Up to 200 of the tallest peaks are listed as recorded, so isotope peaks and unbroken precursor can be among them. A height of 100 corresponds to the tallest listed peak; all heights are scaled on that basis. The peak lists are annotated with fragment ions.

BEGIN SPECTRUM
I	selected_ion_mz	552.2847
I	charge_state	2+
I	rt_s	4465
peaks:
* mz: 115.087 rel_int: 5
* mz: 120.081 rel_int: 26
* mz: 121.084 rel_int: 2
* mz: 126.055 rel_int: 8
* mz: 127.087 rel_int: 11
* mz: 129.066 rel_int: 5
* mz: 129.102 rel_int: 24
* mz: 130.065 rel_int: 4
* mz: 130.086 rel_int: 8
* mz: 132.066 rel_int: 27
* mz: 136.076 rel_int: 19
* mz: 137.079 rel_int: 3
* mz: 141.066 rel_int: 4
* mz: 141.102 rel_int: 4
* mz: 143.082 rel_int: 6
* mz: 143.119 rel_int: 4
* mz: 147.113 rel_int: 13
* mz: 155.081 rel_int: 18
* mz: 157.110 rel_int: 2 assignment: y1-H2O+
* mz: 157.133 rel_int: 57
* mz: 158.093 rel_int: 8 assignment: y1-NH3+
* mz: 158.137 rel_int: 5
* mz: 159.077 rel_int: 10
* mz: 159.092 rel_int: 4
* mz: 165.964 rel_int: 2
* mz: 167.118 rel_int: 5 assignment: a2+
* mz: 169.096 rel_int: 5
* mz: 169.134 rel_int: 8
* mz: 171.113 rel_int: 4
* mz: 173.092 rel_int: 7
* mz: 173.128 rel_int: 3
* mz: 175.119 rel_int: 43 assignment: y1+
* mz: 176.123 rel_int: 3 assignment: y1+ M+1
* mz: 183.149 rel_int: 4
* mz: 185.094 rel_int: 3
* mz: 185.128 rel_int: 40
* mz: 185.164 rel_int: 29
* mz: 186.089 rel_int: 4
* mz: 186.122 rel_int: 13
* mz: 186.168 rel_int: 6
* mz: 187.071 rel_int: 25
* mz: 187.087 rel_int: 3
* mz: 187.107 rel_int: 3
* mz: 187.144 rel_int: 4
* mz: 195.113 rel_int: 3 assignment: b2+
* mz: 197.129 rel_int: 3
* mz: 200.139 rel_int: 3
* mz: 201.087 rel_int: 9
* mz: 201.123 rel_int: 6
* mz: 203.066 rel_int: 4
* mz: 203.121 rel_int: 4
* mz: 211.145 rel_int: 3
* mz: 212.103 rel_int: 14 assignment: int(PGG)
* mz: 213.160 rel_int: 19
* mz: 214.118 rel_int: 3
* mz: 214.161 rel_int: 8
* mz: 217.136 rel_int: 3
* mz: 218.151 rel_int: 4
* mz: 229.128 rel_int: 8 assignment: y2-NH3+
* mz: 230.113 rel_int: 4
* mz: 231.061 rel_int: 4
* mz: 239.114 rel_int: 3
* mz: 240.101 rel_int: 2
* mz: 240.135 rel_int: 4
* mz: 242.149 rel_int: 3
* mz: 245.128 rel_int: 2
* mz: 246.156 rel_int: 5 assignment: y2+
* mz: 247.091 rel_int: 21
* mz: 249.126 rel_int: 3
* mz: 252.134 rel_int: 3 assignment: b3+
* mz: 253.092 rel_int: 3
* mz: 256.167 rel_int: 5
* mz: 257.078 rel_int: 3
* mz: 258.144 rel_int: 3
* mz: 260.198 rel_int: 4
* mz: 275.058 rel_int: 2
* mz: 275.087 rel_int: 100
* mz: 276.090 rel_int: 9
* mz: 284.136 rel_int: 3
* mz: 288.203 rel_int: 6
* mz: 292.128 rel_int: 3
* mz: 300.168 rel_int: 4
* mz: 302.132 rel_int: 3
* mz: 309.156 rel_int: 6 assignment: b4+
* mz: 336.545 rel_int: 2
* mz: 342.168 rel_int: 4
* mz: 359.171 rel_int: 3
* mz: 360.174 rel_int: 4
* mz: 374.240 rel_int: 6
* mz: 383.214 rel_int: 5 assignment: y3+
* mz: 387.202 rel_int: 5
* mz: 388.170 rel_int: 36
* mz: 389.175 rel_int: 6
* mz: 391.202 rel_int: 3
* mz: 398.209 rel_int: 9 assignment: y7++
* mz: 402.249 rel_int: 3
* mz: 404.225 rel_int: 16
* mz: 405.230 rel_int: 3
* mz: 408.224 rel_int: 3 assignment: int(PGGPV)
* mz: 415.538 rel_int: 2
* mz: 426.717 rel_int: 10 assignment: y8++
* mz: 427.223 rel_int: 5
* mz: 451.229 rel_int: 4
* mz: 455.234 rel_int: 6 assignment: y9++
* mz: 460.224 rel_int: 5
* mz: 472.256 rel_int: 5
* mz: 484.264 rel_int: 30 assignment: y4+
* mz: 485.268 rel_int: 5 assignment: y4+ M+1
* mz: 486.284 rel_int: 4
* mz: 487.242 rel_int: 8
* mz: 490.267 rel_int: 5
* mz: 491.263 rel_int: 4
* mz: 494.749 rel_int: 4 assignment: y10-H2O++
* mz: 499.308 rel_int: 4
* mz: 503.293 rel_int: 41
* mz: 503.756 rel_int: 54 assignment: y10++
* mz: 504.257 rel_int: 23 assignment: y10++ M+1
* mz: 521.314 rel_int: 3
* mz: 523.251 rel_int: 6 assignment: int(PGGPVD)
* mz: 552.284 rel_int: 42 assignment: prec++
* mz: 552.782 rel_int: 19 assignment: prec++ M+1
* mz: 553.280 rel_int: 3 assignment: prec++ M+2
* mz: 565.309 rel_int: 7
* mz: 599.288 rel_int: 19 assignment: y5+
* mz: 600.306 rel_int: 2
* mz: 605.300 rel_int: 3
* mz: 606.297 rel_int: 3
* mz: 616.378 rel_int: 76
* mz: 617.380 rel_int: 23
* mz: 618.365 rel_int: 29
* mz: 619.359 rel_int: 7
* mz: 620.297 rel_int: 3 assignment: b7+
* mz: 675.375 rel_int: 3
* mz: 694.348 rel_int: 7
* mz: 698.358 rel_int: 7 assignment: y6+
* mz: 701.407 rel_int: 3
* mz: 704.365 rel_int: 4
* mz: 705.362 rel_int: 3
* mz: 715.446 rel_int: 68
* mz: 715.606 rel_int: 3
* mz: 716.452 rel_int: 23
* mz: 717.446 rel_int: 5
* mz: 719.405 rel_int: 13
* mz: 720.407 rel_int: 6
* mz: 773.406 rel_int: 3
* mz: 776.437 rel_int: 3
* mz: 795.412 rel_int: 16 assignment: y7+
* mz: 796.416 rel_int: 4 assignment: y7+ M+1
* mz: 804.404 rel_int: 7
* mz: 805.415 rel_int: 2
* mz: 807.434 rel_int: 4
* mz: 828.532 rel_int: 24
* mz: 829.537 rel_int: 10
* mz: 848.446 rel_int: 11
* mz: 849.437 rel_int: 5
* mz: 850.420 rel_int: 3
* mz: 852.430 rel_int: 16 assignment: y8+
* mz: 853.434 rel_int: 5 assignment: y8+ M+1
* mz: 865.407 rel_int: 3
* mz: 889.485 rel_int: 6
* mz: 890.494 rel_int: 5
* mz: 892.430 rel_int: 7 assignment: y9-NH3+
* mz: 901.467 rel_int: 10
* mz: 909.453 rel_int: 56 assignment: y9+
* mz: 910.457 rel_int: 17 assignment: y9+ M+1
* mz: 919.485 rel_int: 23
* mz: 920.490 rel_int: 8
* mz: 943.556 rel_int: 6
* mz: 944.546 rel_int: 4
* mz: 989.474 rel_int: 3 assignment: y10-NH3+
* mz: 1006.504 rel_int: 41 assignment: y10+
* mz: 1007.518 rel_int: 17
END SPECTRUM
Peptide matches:
1) PPGGPVDTHAR (0.99)
PTMs: none
Chemical formula: C47H74N16O15
Monoisotopic mass: 1102.5520 Da
Precursor mass error: +2.6 ppm
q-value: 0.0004
From protein: Extra-cytoplasmatic solute receptor (bug, Q1LFC4)
Residues: 68-78
Taxon: Cupriavidus metallidurans
Measured neutral mass: 1102.555 Da
Cleavage: one end was not made by the enzyme
Order taken from the database: none

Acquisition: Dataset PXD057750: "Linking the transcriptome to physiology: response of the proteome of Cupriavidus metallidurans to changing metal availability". The sample was prepared from Cupriavidus metallidurans CH34. Conditions of this sample: medium: Tris-buffered mineral salt medium with sodium gluconate. Enzymatic digestion was performed using trypsin. Spectra were recorded on Orbitrap Exploris 480 using HCD fragmentation.